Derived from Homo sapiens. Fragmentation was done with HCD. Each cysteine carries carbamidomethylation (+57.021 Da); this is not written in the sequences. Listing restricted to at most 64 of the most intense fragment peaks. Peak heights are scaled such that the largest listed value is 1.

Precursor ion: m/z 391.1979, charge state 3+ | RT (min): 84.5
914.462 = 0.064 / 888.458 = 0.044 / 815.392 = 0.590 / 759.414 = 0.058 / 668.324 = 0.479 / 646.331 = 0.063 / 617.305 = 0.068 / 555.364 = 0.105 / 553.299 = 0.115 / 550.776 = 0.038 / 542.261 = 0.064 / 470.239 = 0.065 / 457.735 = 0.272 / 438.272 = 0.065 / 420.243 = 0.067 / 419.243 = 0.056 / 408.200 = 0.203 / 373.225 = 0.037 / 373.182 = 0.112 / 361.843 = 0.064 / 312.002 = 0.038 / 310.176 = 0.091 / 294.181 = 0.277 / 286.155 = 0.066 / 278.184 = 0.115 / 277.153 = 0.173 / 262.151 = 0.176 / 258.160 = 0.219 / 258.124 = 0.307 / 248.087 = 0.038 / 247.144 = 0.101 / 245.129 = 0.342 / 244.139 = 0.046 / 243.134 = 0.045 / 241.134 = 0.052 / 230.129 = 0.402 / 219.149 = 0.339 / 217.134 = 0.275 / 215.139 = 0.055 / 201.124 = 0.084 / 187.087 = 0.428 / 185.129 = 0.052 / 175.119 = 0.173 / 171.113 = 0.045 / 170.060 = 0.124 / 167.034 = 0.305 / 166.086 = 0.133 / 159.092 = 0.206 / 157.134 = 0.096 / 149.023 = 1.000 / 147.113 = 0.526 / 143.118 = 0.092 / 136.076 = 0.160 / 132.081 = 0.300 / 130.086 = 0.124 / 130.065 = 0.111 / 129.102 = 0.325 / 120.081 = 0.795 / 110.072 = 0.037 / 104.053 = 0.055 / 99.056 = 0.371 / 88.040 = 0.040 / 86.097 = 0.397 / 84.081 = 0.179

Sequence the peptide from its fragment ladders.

Charge 3+ and m/z 391.1979 put the neutral mass of the precursor at 1170.572 Da.

From the C-terminus, the y series, with water plus one proton (19.018) as its origin:
y1 147.113: +128.095 = K
y2 310.176: +163.063 = Y
y3 438.272: +128.096 = K
y4 553.299: +115.027 = D
y5 668.324: +115.025 = D
y6 815.392: +147.068 = F
y7 914.462: +99.070 = V
From: last y ion; to: whole peptide (MH+); difference: 257.12 = perhaps A + W, or E + Q (order unknown)

Together the steps give <gap 257.12>VFDDKYK, with each open stretch written as its mass.

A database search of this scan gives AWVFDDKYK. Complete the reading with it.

257.12: AW, 257.116 by calculation
The whole peptide comes to 1170.571 Da, against 1170.572 measured.

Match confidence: 0.99
Assignments: 84.081: Imm-K-17 | 88.040: Imm-D | 120.081: Imm-F | 129.102: y1-18 | 130.086: y1-17 | 136.076: Imm-Y | 147.113: y1 | 159.092: Imm-W | 230.129: a2 | 258.124: b2 | 277.153: y4(2+) | 310.176: y2 | 408.200: y6(2+) | 438.272: y3 | 457.735: y7(2+) | 542.261: y8-17(2+) | 550.776: y8(2+) | 553.299: y4 | 668.324: y5 | 815.392: y6 | 914.462: y7